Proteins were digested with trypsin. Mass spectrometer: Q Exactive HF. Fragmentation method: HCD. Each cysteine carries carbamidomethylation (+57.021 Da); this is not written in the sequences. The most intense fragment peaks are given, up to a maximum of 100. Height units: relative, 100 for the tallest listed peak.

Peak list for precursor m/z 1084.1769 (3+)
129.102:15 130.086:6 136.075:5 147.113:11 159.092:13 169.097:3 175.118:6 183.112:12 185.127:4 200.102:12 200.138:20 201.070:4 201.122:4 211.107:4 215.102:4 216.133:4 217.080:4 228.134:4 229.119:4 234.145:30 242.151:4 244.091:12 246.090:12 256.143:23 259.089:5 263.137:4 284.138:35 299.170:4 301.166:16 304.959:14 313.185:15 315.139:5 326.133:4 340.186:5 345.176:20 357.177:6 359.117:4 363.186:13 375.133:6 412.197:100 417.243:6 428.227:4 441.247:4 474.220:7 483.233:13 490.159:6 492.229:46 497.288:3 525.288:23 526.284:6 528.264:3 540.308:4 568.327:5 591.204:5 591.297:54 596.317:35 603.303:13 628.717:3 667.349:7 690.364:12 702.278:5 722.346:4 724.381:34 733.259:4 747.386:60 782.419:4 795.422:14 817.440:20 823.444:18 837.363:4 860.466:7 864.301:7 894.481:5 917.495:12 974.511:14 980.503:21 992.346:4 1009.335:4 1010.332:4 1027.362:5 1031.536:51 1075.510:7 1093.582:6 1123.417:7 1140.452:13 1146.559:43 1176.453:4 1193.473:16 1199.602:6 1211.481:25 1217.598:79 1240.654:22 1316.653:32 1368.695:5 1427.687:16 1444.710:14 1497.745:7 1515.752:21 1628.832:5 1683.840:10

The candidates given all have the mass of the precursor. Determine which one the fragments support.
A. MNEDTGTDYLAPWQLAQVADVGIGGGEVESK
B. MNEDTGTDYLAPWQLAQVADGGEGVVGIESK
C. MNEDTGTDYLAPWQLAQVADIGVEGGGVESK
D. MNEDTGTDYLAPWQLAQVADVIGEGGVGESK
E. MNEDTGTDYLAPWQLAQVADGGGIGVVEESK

Option E. Tally of matched b and y ions: 19 for A, 20 for B, 18 for C, 18 for D and 25 for E.

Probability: 99%
Peak annotations: {"y1": 147.113, "y2": 234.145, "y3": 363.186, "y4": 492.229, "y5": 591.297, "y6": 690.364, "y7": 747.386, "y8": 860.466, "y9": 917.495, "y10": 974.511, "y11": 1031.536, "y12": 1146.559, "y13": 1217.598, "y14": 1316.653, "y15": 1444.710, "y16": 1515.752, "y17": 1628.832, "b2": 246.090, "b3": 375.133, "b4": 490.159, "b5": 591.204, "b8": 864.301, "b9": 1027.362, "b10": 1140.452, "b11": 1211.481, "y1-18": 129.102, "y1-17": 130.086, "y2-18": 216.133, "y3-18": 345.176, "y4-18": 474.220, "y15-17": 1427.687, "y16-18": 1497.745, "b9-17": 1010.332, "b10-17": 1123.417, "b11-18": 1193.473, "AP internal": 169.097, "LA internal": 185.127, "AQ internal": 200.102, "QV-28 internal": 200.138, "VE-28 internal": 201.122, "VE-18 internal": 211.107, "DT internal": 217.080, "QV internal": 228.134, "VE internal": 229.119, "QL internal": 242.151, "NE internal": 244.091, "PW-28 internal": 256.143, "EE internal": 259.089, "PW internal": 284.138, "AQV internal": 299.170, "QLA internal": 313.185, "NED internal": 359.117, "PWQ internal": 412.197, "WQL internal": 428.227, "QLAQ internal": 441.247, "APWQ internal": 483.233, "PWQLA internal": 596.317, "Y immonium": 136.075, "W immonium": 159.092}